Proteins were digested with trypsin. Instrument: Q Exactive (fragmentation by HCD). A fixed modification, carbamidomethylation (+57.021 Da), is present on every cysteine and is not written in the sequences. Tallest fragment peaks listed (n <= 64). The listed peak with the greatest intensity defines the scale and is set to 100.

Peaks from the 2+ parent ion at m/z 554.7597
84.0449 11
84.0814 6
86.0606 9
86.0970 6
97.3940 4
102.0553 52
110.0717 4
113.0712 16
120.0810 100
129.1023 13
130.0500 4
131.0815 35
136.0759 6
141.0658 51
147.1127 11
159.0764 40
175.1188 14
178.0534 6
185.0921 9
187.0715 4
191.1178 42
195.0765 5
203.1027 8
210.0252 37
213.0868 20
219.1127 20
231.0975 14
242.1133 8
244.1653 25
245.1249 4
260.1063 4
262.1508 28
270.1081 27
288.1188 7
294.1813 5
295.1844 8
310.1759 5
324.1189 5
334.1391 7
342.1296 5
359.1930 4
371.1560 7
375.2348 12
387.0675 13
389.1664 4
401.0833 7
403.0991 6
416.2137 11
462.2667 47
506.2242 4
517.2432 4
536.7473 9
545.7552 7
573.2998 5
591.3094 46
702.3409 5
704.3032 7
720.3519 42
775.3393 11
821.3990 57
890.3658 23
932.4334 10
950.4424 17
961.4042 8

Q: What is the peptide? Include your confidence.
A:
* GTETEESLSR (0.99)

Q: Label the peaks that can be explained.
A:
175.1188 → y1 +R
262.1508 → y2 +S
375.2348 → y3 +L
462.2667 → y4 +S
591.3094 → y5 +E
720.3519 → y6 +E
821.3990 → y7 +T
950.4424 → y8 +E
159.0764 → b2 +GT
288.1188 → b3 +E
389.1664 → b4 +T
245.1249 → y2-NH3
573.2998 → y5-H2O
702.3409 → y6-H2O
932.4334 → y8-H2O
517.2432 → y9-H2O^2+
141.0658 → b2-H2O
270.1081 → b3-H2O
371.1560 → b4-H2O
131.0815 → a2
545.7552 → precursor-H2O^2+
203.1027 → int. TE-CO
213.0868 → int. TE-H2O
231.0975 → int. TE
84.0449 → immonium E-H2O
86.0970 → immonium L/I
102.0553 → immonium E

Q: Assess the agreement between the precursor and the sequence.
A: Theoretical m/z 554.7595; mass error +0.4 ppm.